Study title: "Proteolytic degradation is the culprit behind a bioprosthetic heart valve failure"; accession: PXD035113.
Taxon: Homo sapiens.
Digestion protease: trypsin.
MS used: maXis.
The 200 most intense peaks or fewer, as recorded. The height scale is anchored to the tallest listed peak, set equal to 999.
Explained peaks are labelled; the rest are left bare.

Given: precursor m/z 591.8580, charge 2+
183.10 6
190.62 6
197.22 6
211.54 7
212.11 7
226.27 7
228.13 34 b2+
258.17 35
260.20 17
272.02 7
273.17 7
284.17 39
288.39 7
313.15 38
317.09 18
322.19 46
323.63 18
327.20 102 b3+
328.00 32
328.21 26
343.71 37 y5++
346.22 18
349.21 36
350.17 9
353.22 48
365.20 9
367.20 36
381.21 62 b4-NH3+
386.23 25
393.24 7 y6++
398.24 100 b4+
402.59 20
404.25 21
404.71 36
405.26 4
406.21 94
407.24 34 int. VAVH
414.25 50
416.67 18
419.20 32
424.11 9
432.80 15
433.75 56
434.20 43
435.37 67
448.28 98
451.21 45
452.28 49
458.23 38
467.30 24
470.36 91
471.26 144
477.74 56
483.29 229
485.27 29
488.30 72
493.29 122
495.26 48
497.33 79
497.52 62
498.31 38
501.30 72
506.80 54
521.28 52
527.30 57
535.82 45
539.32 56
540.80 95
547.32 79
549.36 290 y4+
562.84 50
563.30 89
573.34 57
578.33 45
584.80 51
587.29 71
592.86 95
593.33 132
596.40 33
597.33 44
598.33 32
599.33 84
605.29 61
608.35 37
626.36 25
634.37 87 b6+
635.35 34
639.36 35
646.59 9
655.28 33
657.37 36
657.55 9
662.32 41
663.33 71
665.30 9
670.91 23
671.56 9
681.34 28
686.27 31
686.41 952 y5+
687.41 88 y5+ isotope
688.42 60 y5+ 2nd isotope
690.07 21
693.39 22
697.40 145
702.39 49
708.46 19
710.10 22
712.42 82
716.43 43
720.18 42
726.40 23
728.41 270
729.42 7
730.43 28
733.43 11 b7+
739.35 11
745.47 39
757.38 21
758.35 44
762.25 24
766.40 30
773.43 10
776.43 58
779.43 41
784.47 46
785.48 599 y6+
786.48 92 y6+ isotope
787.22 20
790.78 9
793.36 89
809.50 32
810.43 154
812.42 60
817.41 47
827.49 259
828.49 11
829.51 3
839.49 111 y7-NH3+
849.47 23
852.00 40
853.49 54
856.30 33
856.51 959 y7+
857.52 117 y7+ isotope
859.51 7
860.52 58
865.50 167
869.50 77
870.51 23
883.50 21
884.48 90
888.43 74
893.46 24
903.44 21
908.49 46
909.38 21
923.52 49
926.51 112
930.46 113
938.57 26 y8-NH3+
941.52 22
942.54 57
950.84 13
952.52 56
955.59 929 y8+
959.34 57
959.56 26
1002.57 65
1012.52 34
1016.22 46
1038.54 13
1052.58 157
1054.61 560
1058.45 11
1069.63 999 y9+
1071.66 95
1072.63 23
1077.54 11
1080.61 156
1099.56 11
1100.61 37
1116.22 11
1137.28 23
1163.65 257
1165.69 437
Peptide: INVAVHVFRK
Chance of being right: 0.99
Could also be: -
PTMs: none; Precursor error: -1.6 ppm; Explained intensity: 39%; Bonds covered: 7 of 9; Source protein: Transthyretin (TTR, P02766); Position in protein: 46-55; Protein's organism: Homo sapiens; Order not fixed by the main ion series: F8-K10